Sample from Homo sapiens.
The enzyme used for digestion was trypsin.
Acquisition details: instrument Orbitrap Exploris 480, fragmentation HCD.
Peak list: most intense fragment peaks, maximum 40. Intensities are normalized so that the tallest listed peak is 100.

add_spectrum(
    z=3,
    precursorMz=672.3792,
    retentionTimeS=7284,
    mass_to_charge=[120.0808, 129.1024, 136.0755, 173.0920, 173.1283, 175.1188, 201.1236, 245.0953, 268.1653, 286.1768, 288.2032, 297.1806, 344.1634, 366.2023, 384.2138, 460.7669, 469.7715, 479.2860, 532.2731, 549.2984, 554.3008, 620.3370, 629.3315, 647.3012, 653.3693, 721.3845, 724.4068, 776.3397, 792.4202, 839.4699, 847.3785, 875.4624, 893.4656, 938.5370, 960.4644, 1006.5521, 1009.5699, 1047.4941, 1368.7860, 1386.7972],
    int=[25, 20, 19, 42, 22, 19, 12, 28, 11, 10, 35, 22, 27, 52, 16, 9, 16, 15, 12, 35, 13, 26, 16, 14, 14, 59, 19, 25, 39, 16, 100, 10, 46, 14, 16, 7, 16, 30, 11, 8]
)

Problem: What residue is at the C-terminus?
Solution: Arginine (R)

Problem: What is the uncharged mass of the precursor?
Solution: 2014.116 Da = 3 × (m/z − 1.00728).

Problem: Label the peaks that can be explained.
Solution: 175.1188 y1 | 288.2032 y2 | 549.2984 y5 | 620.3370 y6 | 721.3845 y7 | 792.4202 y8 | 893.4656 y9 | 1006.5521 y10 | 1386.7972 y14 | 173.0920 b2 | 286.1768 b3 | 629.3315 b6 | 839.4699 b8 | 938.5370 b9 | 1009.5699 b10 | 532.2731 y5-17 | 875.4624 y9-18 | 1368.7860 y14-18 | 268.1653 b3-18 | 173.1283 internal SI-28 | 201.1236 internal SI | 245.0953 internal PM[+15.9949] | 344.1634 internal PM[+15.9949]V | 554.3008 internal PM[+15.9949]VPI | 653.3693 internal PM[+15.9949]VPIV

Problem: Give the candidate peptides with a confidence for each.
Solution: TALPM[+15.9949]VPIVALTATASSSIR (confident, 99%)

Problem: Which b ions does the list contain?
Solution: b2, b3, b6, b8, b9 and b10.